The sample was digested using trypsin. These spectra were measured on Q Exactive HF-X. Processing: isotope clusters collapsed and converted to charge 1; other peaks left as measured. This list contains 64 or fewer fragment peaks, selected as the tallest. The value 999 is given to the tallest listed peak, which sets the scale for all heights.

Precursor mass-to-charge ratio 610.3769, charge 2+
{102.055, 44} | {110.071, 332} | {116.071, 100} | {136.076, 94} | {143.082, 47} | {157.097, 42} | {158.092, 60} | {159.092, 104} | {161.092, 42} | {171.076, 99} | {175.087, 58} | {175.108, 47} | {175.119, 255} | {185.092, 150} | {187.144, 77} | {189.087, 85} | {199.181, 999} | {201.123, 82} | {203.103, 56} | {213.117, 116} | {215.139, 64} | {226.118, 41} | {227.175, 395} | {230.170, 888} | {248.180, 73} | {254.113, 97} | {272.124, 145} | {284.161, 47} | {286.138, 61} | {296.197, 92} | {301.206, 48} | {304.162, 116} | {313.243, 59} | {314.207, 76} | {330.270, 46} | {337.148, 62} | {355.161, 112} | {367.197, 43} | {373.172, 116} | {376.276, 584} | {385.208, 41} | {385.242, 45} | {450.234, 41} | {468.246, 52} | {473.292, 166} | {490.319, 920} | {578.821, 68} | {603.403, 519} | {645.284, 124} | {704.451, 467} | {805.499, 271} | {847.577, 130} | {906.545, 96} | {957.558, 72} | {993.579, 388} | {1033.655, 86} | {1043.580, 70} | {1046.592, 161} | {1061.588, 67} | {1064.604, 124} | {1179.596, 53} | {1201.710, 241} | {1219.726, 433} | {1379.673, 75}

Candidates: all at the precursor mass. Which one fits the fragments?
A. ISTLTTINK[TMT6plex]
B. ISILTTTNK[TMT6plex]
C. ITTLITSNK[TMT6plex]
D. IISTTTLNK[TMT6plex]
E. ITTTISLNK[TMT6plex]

Answer: D, IISTTTLNK[TMT6plex]. Matching the b and y ions to the spectrum gives 6 for A, 5 for B, 3 for C, 9 for D and 4 for E.

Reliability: high
Peaks accounted for:
161.092,int(ST-CO)
171.076,int(ST-H2O)
175.108,int(TT-CO)
185.092,int(TT-H2O)
187.144,int(TL-CO)
189.087,int(ST)
199.181,a2
201.123,int(IS)
203.103,int(TT)
215.139,int(TL)
227.175,b2
230.170,whole tag
296.197,b3-H2O
314.207,b3
376.276,y1
473.292,y2-NH3
490.319,y2
603.403,y3
704.451,y4
805.499,y5
906.545,y6
993.579,y7